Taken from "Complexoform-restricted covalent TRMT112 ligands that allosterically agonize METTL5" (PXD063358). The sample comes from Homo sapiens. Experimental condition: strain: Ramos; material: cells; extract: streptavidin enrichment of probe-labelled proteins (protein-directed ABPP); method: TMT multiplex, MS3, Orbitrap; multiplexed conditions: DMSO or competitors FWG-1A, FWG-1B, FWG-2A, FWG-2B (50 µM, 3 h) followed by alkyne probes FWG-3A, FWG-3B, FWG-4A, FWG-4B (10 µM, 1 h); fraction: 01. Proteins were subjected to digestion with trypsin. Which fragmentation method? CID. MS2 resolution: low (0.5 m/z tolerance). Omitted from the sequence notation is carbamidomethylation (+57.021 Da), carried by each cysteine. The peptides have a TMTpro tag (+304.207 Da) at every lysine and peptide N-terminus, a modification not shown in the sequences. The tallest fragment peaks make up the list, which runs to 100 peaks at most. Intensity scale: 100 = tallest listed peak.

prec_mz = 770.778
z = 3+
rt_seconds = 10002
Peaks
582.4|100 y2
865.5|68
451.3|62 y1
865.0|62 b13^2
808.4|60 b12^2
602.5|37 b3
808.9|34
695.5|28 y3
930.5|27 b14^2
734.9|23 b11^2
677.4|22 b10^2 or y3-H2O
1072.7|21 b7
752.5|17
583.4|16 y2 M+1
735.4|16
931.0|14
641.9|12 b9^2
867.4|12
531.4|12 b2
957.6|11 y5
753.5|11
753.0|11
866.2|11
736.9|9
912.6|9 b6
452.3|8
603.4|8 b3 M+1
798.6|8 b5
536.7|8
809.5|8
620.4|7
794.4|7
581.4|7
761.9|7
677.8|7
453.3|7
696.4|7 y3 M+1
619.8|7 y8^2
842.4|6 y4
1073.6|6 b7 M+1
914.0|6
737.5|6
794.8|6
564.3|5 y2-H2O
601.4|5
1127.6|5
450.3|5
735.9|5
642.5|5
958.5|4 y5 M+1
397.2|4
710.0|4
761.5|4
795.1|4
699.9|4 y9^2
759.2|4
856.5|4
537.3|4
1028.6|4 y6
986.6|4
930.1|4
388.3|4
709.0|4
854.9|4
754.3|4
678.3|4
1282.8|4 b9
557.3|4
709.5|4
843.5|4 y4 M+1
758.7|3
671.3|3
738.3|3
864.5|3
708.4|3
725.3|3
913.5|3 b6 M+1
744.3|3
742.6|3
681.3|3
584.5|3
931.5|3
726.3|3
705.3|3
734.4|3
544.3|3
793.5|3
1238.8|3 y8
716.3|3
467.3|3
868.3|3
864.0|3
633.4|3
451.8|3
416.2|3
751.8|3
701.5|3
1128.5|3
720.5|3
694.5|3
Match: LLAPVNCPIADFLMK (confidence 99%)
Formula: C94[13C]14H178N20[15N]4O26S2; Explained intensity: 56%; Cleavages seen: 11 of 14; From protein: 3'-5' RNA helicase YTHDC2 (YTHDC2, Q9H6S0); Residues: 782-796; Taxon: Homo sapiens; Measured neutral mass: 2309.312 Da; Residues the ladder does not order: L1-L2, P4-V5, P8-I9